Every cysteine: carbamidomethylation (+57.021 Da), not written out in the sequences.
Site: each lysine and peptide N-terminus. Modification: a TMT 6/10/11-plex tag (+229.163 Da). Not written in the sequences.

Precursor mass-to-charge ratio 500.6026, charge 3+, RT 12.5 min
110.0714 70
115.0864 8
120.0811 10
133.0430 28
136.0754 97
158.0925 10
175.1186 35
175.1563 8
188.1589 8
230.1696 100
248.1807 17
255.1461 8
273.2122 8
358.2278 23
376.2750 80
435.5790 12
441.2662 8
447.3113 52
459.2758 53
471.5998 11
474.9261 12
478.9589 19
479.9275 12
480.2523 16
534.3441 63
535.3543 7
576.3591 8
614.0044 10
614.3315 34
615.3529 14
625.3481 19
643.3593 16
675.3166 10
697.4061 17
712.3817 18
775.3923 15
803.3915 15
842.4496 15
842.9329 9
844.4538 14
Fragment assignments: 230.1696 (cleaved tag); 136.0754 (imm Y); 376.2750 (y1); 534.3441 (y3); 459.2758 (b2); 447.3113 (y2); 133.0430 (imm C(cam)); 358.2278 (b1); 625.3481 (b4-H2O); 697.4061 (y4); 643.3593 (b4); 775.3923 (a5); 803.3915 (b5); 441.2662 (b2-H2O)
Sequence: QTPSCYSAK, near certain, 99%
Modifications: only the fixed ones; Elemental formula: C59[13C]8H108N14[15N]2O20S; Calculated monoisotopic mass: 1498.7856 Da; Precursor error: +0.3 ppm; Matched intensity: 59%; Protein match: Serine/threonine-protein kinase RIO1 (RIOK1, A0A8V0YCY8); Location: 79-87; Neutral mass: 1498.786 Da

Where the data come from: The sample was prepared from Gallus gallus. Conditions of this sample: strain: specific-pathogen-free chicken; material: bursa of Fabricius; fraction: 5. Protease: trypsin. The mass spectrometer used was Q Exactive Plus, with HCD as the fragmentation method.